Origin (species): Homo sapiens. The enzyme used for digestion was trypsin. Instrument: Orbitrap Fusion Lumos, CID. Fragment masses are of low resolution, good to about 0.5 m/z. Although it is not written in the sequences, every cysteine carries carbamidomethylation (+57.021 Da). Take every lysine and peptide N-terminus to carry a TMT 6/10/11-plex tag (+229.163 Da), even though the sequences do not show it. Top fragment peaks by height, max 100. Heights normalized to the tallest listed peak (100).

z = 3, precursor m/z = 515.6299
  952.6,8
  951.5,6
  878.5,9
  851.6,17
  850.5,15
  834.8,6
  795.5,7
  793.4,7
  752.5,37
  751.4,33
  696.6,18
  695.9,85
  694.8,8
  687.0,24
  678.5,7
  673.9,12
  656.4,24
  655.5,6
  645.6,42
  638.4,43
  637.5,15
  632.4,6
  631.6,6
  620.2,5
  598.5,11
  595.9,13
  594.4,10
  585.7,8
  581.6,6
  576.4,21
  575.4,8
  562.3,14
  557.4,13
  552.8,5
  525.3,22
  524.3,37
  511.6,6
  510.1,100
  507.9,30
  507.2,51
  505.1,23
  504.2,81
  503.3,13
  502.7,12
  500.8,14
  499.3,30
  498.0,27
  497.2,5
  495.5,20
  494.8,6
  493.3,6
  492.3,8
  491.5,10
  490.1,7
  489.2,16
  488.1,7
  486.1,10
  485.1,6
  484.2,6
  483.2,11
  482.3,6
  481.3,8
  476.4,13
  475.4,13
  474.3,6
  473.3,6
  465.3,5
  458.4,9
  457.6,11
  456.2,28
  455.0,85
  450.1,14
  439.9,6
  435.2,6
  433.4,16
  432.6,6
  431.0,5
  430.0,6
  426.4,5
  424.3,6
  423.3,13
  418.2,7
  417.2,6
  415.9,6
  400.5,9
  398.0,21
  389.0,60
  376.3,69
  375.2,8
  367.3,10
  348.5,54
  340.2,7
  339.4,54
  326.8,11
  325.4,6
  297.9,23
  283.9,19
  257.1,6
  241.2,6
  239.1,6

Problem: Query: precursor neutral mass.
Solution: Result 1543.868 Da; calc: (m/z − 1.00728) × 3.

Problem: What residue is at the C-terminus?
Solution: Arginine (R)

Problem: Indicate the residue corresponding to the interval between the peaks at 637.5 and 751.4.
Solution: Difference 113.9, in line with asparagine (N) (residue mass 114.0).

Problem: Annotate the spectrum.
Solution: 423.3 (y3); 524.3 (y4); 637.5 (y5); 751.4 (y6); 376.3 (y6 2+); 850.5 (y7); 951.5 (y8); 367.3 (b1); 481.3 (b2); 594.4 (b3); 297.9 (b3 2+); 348.5 (b4 2+); 398.0 (b5 2+); 455.0 (b6 2+); 576.4 (b3-H2O); 389.0 (b5-H2O 2+)

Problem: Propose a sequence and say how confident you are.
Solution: HNLTVNLTTFR
Estimated confidence: 99%
Other possibilities: n/a

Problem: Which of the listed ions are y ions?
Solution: y3, y4, y5, y6, y7 and y8.